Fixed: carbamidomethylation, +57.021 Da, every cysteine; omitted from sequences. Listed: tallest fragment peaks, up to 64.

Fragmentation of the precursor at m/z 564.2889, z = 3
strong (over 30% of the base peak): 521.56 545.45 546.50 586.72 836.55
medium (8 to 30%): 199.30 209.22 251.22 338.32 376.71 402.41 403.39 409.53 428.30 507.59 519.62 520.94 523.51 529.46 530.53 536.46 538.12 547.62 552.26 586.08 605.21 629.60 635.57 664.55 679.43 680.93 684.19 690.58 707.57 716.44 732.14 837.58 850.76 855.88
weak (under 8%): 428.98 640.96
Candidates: {"LFMWEEPEVQAALK": "highly likely"}
PTMs: none
Formula: C79H119N17O22S
Share of listed intensity explained: 14%
Backbone bonds with an ion: 5 of 13
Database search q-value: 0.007
Residues whose order the peaks leave open: L1-E6, P7-E8, A12-K14
Peaks accounted for:
y4	402.41
y5	530.53
y6	629.60
b11^2+	680.93
b6	836.55
b6 isotope	837.58

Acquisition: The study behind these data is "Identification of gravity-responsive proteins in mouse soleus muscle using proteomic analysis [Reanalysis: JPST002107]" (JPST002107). Biological source: Mus musculus. Proteolysis: trypsin. MS instrument: LTQ Orbitrap Elite | fragmentation: CID. Fragments were measured at unit resolution, so match them within 0.5 m/z.